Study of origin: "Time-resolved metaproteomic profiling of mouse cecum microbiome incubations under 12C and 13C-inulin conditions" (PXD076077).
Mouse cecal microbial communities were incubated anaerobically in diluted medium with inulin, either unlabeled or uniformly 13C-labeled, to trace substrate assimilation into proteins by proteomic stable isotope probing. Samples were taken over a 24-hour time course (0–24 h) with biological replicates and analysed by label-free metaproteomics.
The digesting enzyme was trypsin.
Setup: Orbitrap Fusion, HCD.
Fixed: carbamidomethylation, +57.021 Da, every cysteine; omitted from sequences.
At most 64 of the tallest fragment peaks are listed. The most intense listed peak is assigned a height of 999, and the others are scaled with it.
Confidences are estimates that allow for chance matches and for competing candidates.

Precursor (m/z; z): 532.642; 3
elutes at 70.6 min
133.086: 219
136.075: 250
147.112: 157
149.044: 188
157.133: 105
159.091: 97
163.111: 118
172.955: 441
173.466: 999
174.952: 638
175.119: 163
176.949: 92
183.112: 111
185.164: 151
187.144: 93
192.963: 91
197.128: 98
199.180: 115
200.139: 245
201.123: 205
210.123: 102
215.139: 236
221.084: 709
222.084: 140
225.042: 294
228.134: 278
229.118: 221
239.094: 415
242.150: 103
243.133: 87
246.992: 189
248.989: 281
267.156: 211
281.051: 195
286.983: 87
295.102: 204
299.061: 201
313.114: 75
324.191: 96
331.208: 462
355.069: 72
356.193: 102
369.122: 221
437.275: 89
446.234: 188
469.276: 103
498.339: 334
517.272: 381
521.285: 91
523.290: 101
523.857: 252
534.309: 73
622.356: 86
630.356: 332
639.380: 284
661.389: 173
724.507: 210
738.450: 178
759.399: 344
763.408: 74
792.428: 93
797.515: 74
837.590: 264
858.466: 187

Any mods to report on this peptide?
None.

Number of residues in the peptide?
Residues: 15.

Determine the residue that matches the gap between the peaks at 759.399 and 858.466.
The separation is 99.067, consistent with valine (V) at residue mass 99.068.

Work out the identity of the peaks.
175.119 is y1 | 331.208 is y3 | 446.234 is y4 | 517.272 is y5 | 630.356 is y6 | 759.399 is y7 | 858.466 is y8 | 228.134 is b2 | 356.193 is b3 | 469.276 is b4 | 639.380 is b6 | 738.450 is b7 | 210.123 is b2-H2O | 622.356 is b6-NH3 | 200.139 is a2

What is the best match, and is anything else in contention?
{"VQQLVAVVELADGVR": "99%"}

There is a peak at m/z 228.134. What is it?
The annotation at m/z 228.134 is b2, which stands for the first 2 residues (VQ), charge 1+.